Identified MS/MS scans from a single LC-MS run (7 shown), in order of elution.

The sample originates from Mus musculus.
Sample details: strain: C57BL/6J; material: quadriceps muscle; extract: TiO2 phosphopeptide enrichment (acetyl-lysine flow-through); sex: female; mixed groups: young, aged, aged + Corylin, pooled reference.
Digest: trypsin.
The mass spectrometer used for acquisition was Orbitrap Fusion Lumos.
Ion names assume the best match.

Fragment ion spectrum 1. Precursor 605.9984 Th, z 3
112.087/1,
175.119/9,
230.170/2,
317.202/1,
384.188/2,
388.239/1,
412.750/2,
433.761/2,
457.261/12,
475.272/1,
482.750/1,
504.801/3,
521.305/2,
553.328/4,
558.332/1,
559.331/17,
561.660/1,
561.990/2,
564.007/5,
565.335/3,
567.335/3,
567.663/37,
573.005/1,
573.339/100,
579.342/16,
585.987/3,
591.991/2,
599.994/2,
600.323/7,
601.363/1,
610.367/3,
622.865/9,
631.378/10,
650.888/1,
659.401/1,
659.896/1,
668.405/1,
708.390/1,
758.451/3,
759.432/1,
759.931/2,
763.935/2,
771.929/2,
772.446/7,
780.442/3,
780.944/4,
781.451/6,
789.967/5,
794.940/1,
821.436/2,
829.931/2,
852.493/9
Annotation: 175.119 y1 +R | 852.493 y8 | 504.801 y9++ +R | 631.378 y11++ +PR | 317.202 b1 +(tmt)-S | 388.239 b2 +A | 482.750 b6++ | 708.390 b11++ | 821.436 b13++ +PE | 384.188 y3-NH3 | 622.865 y11-NH3++ | 457.261 b3-H3PO4 | 433.761 b6-H3PO4++ | 659.401 b11-H3PO4++ | 772.446 b13-H3PO4++ | 573.339 parent-H3PO4+++ | 599.994 parent-H2O+++ | 600.323 parent-NH3+++ | 112.087 imm. R-NH3 | 230.170 tag ion
Call: (tmt)-SAS(ph)PRRPGLLAPER, probability 99%
Mods: a TMT 6/10/11-plex tag on the N-terminus and phosphorylation on S3; Formula: C72[13C]4H132N24[15N]O24P; Calculated monoisotopic mass: 1814.9719 Da; Precursor mass error: +0.8 ppm; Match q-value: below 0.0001; Order not shown by the fragments: P4-R5, P7-A11, P12-E13

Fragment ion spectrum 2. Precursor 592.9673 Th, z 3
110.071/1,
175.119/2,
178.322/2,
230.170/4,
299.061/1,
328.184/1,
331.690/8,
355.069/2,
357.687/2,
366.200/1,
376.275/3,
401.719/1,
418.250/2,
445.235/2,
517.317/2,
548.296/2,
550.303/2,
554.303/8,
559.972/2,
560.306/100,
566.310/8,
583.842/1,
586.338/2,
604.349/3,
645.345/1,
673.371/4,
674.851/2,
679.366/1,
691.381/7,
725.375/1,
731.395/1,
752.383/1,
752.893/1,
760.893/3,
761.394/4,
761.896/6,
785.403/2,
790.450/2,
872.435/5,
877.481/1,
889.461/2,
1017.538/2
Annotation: 175.119 y1 +R | 331.690 y5++ | 418.250 b2 +(tmt)-TS | 517.317 b3 +V | 604.349 b4 +S | 691.381 b5 +S | 790.450 b6 +V | 877.481 b7 +S | 548.296 y4-NH3 | 645.345 y5-NH3 | 731.395 y6-H3PO4 | 366.200 y6-H3PO4++ | 401.719 y7-H3PO4++ | 889.461 y8-H3PO4 | 445.235 y8-H3PO4++ | 674.851 y13-H3PO4++ | 586.338 b4-H2O | 673.371 b5-H2O | 1017.538 b9-H3PO4 | 679.366 b12-H3PO4++ | 752.893 b13-H3PO4++ | 560.306 parent-H3PO4+++ | 230.170 tag ion
Call: (tmt)-TSVSSVSAS(ph)PSRFR, probability 99%
Mods: a TMT 6/10/11-plex tag on the N-terminus and phosphorylation on S9; Formula: C69[13C]4H123N21[15N]O27P; Calculated monoisotopic mass: 1775.8770 Da; Precursor mass error: +1.7 ppm; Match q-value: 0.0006; Order not shown by the fragments: T1-S2, A8-S9, P10-F13

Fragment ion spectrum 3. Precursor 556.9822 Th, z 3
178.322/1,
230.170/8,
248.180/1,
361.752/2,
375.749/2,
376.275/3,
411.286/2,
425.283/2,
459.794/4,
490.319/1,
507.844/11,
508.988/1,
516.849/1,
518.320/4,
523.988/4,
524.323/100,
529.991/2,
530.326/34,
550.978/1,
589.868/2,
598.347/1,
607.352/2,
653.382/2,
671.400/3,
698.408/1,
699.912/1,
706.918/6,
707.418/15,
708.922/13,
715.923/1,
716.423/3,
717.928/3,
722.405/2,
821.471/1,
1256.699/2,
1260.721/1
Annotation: 376.275 y1 +K(tmt) | 490.319 y2 +N | 653.382 y3 +Y | 375.749 b2++ +(tmt)-YK(tmt) | 425.283 b3++ +V | 722.405 y4-H3PO4 | 821.471 y5-H3PO4 | 589.868 y6-H3PO4++ | 459.794 b4-H3PO4++ | 598.347 b6-H3PO4++ | 524.323 parent-H3PO4+++ | 550.978 parent-H2O+++ | 230.170 tag ion
Call: (tmt)-YK(tmt)VS(ph)YNK(tmt), probability 99%
Mods: a TMT 6/10/11-plex tag on the N-terminus, a TMT 6/10/11-plex tag on K2, phosphorylation on S4 and a TMT 6/10/11-plex tag on K7; Formula: C66[13C]12H125N13[15N]3O21P; Calculated monoisotopic mass: 1667.9256 Da; Precursor mass error: -0.5 ppm; Order not shown by the fragments: Y1-K2

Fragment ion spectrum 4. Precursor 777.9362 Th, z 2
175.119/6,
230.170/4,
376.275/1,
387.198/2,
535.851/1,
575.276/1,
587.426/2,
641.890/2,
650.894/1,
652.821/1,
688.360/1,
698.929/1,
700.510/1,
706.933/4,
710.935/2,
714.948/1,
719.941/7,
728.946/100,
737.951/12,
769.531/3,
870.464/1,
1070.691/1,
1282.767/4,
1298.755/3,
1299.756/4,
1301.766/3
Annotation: 175.119 y1 +R | 387.198 y3 +PD | 575.276 y5 +ST | 688.360 y6 +I | 587.426 b1 +(tmt)-K(tmt) | 700.510 b2 +L | 870.464 y8-H3PO4 | 769.531 b3-H3PO4 | 1070.691 b6-H3PO4 | 535.851 b6-H3PO4++ | 1282.767 b8-H3PO4 | 641.890 b8-H3PO4++ | 728.946 parent-H3PO4++ | 230.170 tag ion
Call: (tmt)-K(tmt)LS(ph)ISTPDR, probability 98%
Mods: a TMT 6/10/11-plex tag on the N-terminus, a TMT 6/10/11-plex tag on K1 and phosphorylation on S3; Formula: C59[13C]8H118N15[15N]2O22P; Calculated monoisotopic mass: 1553.8584 Da; Precursor mass error: -0.4 ppm; Order not shown by the fragments: S5-T6, P7-D8

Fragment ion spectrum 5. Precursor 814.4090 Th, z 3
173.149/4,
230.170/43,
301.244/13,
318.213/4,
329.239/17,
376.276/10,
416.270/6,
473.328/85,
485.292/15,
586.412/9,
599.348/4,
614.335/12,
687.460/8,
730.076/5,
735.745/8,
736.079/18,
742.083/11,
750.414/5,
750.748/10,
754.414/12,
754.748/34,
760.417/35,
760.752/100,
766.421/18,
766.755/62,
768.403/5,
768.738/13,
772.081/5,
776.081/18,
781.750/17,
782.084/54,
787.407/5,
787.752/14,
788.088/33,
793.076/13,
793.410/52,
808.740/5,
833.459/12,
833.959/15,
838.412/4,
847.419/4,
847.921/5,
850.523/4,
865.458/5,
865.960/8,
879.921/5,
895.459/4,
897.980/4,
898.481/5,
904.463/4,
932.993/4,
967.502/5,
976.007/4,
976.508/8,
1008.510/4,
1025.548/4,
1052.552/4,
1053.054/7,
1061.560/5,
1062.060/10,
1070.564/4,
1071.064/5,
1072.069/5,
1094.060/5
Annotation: 376.276 y1 +K(tmt) | 473.328 y2 +P | 586.412 y3 +I | 687.460 y4 +T | 850.523 y5 +Y | 865.458 y10++ | 329.239 b1 +(tmt)-V | 416.270 b2 +S | 833.459 y10-CH4SO++ | 485.292 b3-H3PO4 | 614.335 b4-H3PO4 | 599.348 b7-H3PO4++ | 301.244 a1 | 781.750 parent-H3PO4+++ | 793.076 parent-CH4SO+++ | 808.740 parent-NH3+++ | 230.170 tag ion | 833.959 y10-CH4SO++ isotope | 865.960 y10++ isotope
Call: (tmt)-VSS(ph)EPK(tmt)EC(mmts)M(ox)YTIPK(tmt), probability 98%
Mods: a TMT 6/10/11-plex tag on the N-terminus, phosphorylation on S3, a TMT 6/10/11-plex tag on K6, methylthio (MMTS) blocking on C8, oxidation on M9 and a TMT 6/10/11-plex tag on K14; Formula: C95[13C]12H177N19[15N]3O33PS3; Calculated monoisotopic mass: 2440.2062 Da; Precursor mass error: -0.4 ppm; Order not shown by the fragments: S3-E4, P5-M9

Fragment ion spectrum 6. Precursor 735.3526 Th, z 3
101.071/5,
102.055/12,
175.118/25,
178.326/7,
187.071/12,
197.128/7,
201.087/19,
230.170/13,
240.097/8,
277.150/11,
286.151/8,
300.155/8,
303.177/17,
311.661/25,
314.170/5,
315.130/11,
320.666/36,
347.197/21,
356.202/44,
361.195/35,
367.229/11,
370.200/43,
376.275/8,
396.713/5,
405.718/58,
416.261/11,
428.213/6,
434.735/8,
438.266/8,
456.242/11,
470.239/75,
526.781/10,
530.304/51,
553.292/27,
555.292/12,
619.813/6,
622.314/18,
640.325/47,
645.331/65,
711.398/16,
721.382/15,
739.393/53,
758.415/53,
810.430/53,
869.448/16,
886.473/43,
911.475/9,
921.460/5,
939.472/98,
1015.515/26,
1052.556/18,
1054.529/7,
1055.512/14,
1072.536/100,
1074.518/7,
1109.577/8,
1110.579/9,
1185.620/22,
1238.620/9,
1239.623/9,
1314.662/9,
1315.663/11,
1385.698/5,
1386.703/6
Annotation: 175.118 y1 +R | 303.177 y2 +Q | 416.261 y3 +L | 530.304 y4 +N | 645.331 y5 +D | 758.415 y6 +I | 886.473 y7 +Q | 1015.515 y8 +E | 1072.536 y9 +G | 1185.620 y10 +L | 1314.662 y11 +E | 1385.698 y12 +A | 367.229 b1 +(tmt)-H | 438.266 b2 +A | 553.292 b3 +D | 277.150 b3++ | 286.151 y2-NH3 | 869.448 y7-NH3 | 434.735 y7-H2O++ | 1054.529 y9-H2O | 1055.512 y9-NH3 | 622.314 b4-H3PO4 | 311.661 b4-H3PO4++ | 721.382 b5-H3PO4 | 361.195 b5-H3PO4++ | 396.713 b6-H3PO4++ | 921.460 b7-H3PO4 | 187.071 internal AD | 201.087 internal AE | 300.155 internal VAE | 314.170 internal AEL | 315.130 internal GEQ | 428.213 internal LGEQ | 456.242 internal IDNL | 101.071 imm. Q | 102.055 imm. E | 230.170 tag ion | 1315.663 y11 isotope | 1386.703 y12 isotope
Call: (tmt)-HADS(ph)VAELGEQIDNLQR, probability 99%
Mods: a TMT 6/10/11-plex tag on the N-terminus and phosphorylation on S4; Formula: C86[13C]4H148N26[15N]O35P; Calculated monoisotopic mass: 2203.0473 Da; Precursor mass error: -5.1 ppm; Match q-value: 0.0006; Order not shown by the fragments: S4-V5

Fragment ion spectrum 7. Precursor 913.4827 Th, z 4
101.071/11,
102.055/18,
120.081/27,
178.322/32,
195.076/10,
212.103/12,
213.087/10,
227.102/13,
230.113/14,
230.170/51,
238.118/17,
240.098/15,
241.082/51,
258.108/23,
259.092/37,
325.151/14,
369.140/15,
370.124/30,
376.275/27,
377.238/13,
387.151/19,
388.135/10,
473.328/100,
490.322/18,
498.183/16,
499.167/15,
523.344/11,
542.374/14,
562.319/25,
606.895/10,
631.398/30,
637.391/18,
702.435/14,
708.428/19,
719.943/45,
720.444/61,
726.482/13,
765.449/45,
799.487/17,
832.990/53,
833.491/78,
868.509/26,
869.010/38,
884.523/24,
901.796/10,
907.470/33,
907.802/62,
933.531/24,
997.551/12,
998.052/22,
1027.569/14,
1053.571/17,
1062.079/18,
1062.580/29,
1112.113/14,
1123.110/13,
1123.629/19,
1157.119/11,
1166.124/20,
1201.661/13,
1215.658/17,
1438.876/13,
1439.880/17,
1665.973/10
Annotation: 376.275 y1 +K(tmt) | 473.328 y2 +P | 631.398 y4 +GT | 702.435 y5 +A | 799.487 y6 +P | 377.238 b1 +(tmt)-F | 490.322 b2 +L | 637.391 b3 +F | 708.428 b4 +A | 765.449 b5 +G | 1166.124 b17++ | 1215.658 b18++ +V | 868.509 y7-H3PO4 | 1123.629 y10-H3PO4 | 562.319 y10-H3PO4++ | 1157.119 b17-H2O++ | 212.103 internal AGT-H2O | 230.113 internal AGT | 101.071 imm. Q | 102.055 imm. E | 120.081 imm. F | 230.170 tag ion
Call: (tmt)-FLFAGFPGTFSLQDK(tmt)ESVPSAS(ph)PAGTPK(tmt), probability 85%
Mods: a TMT 6/10/11-plex tag on the N-terminus, a TMT 6/10/11-plex tag on K15, phosphorylation on S22 and a TMT 6/10/11-plex tag on K28; Formula: C158[13C]12H260N34[15N]3O49P; Calculated monoisotopic mass: 3649.9042 Da; Precursor mass error: -0.7 ppm; Order not shown by the fragments: F6-S17, P19-S22, G25-T26